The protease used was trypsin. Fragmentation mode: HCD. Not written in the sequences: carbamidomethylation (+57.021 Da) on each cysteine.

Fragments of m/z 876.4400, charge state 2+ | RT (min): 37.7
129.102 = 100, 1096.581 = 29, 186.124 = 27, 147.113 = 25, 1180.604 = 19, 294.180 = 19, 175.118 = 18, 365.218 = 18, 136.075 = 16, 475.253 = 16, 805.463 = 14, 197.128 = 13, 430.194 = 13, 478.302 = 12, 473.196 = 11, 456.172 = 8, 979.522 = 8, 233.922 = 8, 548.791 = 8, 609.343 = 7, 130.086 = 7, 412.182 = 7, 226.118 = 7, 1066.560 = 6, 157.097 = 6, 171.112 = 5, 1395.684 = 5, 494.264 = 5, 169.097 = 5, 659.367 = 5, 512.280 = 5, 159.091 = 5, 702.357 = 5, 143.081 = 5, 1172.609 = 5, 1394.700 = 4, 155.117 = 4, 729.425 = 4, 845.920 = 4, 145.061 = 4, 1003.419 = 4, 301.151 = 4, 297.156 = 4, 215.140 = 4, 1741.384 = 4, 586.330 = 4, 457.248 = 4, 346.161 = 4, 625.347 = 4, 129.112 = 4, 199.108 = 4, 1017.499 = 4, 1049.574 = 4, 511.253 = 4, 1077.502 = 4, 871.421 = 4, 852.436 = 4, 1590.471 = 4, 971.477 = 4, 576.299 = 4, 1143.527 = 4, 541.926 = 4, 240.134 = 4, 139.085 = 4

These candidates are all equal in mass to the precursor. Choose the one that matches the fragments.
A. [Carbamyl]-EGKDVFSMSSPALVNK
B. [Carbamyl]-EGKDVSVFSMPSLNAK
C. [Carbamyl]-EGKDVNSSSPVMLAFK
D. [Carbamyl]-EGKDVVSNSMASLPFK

Candidate C.

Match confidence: high, 90%
Ion assignments: 129.10 -> y1-H2O | 130.09 -> y1-NH3 | 145.06 -> a1 | 147.11 -> y1 | 294.18 -> y2 | 301.15 -> GKD internal | 365.22 -> y3 | 456.17 -> b4-NH3 | 473.20 -> b4 | 478.30 -> y4 | 609.34 -> y5 | 805.46 -> y7 | 979.52 -> y9 | 1066.56 -> y10 | 1143.53 -> b11 | 1180.60 -> y11 | 1394.70 -> y13